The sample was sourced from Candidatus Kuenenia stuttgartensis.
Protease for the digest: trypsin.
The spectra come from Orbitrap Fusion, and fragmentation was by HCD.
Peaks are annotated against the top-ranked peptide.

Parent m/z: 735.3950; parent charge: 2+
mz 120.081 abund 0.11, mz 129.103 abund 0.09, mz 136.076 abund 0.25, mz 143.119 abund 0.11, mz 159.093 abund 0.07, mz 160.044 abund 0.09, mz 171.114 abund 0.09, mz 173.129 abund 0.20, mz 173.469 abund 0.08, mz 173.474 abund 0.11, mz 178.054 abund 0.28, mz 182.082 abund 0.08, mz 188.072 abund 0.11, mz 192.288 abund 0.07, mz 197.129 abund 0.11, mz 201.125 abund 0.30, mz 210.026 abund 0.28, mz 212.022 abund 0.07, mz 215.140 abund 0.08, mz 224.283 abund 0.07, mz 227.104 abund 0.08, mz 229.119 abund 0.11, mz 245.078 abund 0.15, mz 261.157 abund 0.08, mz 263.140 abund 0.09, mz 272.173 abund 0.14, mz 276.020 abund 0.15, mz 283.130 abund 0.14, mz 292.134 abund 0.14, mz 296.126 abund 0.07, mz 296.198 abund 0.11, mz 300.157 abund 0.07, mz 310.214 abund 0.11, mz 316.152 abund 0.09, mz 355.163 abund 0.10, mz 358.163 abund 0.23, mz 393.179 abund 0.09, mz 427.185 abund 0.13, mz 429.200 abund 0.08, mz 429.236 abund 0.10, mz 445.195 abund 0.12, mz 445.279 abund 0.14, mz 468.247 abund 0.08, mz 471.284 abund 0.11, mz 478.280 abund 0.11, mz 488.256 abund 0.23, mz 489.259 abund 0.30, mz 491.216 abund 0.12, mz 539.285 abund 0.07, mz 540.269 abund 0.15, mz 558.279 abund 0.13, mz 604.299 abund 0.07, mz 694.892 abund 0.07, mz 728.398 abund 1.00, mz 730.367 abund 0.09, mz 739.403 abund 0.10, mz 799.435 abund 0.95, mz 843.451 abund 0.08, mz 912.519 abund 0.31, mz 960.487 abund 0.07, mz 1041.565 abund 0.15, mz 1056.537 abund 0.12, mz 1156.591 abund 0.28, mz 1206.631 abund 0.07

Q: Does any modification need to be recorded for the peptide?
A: Modifications to report: none.

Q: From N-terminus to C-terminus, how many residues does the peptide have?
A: 14 residues in total.

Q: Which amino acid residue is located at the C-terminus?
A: Lysine, symbol K.

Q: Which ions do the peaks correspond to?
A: 728.398 -> y7, 799.435 -> y8, 912.519 -> y9, 201.125 -> b2, 1156.591 -> y11, 358.163 -> int(LDE), 173.129 -> a2, 1041.565 -> y10, 540.269 -> b5-H2O, 445.279 -> y4, 558.279 -> b5, 445.195 -> int(SLDE), 296.198 -> b3-H2O, 355.163 -> int(APAD), 429.236 -> b4, 129.103 -> y1-H2O, 316.152 -> int(SLD), 429.200 -> int(DEIA), 468.247 -> int(PADAL), 261.157 -> y2, 300.157 -> int(DAL)

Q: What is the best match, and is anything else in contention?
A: {"LSLDEIAPADALNK": "99%"}

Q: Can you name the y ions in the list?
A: y2, y4, y7, y8, y9, y10 and y11.

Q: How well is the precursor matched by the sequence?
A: The theoretical value, m/z 735.3959, yields a relative error of -1.3 ppm.